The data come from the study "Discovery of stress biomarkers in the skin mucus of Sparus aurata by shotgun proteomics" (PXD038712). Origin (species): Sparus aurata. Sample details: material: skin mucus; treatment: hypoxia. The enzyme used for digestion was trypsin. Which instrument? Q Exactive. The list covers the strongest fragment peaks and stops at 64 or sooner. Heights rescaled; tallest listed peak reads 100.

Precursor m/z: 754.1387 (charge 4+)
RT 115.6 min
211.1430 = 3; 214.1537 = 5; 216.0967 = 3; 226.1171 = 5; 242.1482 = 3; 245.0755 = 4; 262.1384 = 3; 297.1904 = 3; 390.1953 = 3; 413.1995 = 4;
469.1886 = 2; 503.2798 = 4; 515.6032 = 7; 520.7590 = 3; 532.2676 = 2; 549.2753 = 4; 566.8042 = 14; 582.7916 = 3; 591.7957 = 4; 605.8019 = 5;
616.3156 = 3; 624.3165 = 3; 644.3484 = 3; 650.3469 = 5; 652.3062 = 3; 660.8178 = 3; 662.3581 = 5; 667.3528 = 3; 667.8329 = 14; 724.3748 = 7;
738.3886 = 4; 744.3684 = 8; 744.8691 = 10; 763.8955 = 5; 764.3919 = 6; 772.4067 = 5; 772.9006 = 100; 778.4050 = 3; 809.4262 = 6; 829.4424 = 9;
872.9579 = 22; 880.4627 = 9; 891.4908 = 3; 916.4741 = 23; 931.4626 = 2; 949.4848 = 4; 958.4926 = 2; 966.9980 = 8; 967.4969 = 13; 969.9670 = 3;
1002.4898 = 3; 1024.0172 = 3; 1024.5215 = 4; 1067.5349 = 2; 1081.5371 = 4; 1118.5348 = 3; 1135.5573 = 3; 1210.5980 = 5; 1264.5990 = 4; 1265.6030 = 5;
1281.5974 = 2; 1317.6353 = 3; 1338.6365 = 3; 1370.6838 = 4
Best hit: AAPAHTIFASNTSSLPISDIASSTNRLDR
Estimated confidence: near certain
Chemical formula: C128H209N39O45
Monoisotopic mass: 3012.5265 Da
Mass error: -0.3 ppm
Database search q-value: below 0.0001
Protein: 3-hydroxyacyl-CoA dehydrogenase (HADH, A0A671WSK9)
Position in protein: 132-160
Stretches of unproven order: A1-T6, I20-R29
Assigned peaks:
211.1430 = 3 (int LP); 214.1537 = 5 (n/a); 216.0967 = 3 (int NT); 226.1171 = 5 (n/a); 242.1482 = 3 (n/a); 245.0755 = 4 (n/a); 262.1384 = 3 (n/a); 297.1904 = 3 (n/a); 390.1953 = 3 (n/a); 413.1995 = 4 (int PISD);
469.1886 = 2 (n/a); 503.2798 = 4 (n/a); 515.6032 = 7 (y14+++); 520.7590 = 3 (n/a); 532.2676 = 2 (b11-H2O++); 549.2753 = 4 (b6+); 566.8042 = 14 (y10++); 582.7916 = 3 (b12-H2O++); 591.7957 = 4 (b12++); 605.8019 = 5 (n/a);
616.3156 = 3 (n/a); 624.3165 = 3 (y11++); 644.3484 = 3 (b7-H2O+); 650.3469 = 5 (n/a); 652.3062 = 3 (n/a); 660.8178 = 3 (n/a); 662.3581 = 5 (b7+); 667.3528 = 3 (int PAHTIF); 667.8329 = 14 (y12++); 724.3748 = 7 (y13++);
738.3886 = 4 (n/a); 744.3684 = 8 (n/a); 744.8691 = 10 (n/a); 763.8955 = 5 (y14-H2O++); 764.3919 = 6 (y14-NH3++); 772.4067 = 5 (n/a); 772.9006 = 100 (y14++); 778.4050 = 3 (n/a); 809.4262 = 6 (b8+); 829.4424 = 9 (y15++);
872.9579 = 22 (y16++); 880.4627 = 9 (b9+); 891.4908 = 3 (n/a); 916.4741 = 23 (y17++); 931.4626 = 2 (y8-NH3+); 949.4848 = 4 (b10-H2O+); 958.4926 = 2 (y18-NH3++); 966.9980 = 8 (y18++); 967.4969 = 13 (b10+); 969.9670 = 3 (n/a);
1002.4898 = 3 (y9-NH3+); 1024.0172 = 3 (y19++); 1024.5215 = 4 (b21-H2O++); 1067.5349 = 2 (y20++); 1081.5371 = 4 (b11+); 1118.5348 = 3 (n/a); 1135.5573 = 3 (n/a); 1210.5980 = 5 (n/a); 1264.5990 = 4 (n/a); 1265.6030 = 5 (n/a);
1281.5974 = 2 (n/a); 1317.6353 = 3 (y12-NH3+); 1338.6365 = 3 (b14-H2O+); 1370.6838 = 4 (n/a)